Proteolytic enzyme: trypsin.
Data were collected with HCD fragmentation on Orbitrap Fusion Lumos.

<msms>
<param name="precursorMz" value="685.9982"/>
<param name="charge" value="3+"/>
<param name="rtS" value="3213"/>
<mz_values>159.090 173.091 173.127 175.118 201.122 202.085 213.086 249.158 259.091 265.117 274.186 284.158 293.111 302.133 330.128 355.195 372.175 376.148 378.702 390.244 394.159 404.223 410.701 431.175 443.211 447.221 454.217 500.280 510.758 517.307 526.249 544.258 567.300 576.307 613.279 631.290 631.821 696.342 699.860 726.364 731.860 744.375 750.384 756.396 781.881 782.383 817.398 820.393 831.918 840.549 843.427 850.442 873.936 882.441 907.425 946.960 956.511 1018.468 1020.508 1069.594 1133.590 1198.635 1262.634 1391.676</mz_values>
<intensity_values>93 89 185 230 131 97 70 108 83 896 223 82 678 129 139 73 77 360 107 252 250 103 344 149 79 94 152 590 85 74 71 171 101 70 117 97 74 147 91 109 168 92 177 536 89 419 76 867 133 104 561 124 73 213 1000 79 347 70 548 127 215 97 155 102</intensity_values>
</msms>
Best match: YETVTAEELLSPM(ox)ADKSR 99%
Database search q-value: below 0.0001
Residues whose order the peaks leave open: P12-M13, A14-D15, K16-S17
Interpreted peaks: 173.091 (TA internal), 173.127 (TV-CO internal), 175.118 (y1), 201.122 (TV internal), 259.091 (EE internal), 265.117 (a2), 293.111 (b2), 302.133 (TAE internal), 330.128 (AEE internal), 372.175 (EEL internal), 376.148 (b3-H2O), 378.702 (y7-CH4SO++), 390.244 (y3), 394.159 (b3), 410.701 (y7++), 431.175 (TAEE internal), 443.211 (AEEL internal), 454.217 (y8++), 510.758 (y9++), 567.300 (y10++), 576.307 (y5), 631.821 (y11++), 696.342 (y12++), 699.860 (y13-CH4SO++), 731.860 (y13++), 750.384 (y14-CH4SO++), 756.396 (y7-CH4SO), 782.383 (y14++), 820.393 (y7), 831.918 (y15++), 843.427 (y8-CH4SO), 850.442 (y16-CH4SO++), 873.936 (y16-NH3++), 882.441 (y16++), 907.425 (y8), 946.960 (y17++), 956.511 (y9-CH4SO), 1018.468 (b9-H2O), 1020.508 (y9), 1069.594 (y10-CH4SO), 1133.590 (y10), 1198.635 (y11-CH4SO), 1262.634 (y11), 1391.676 (y12)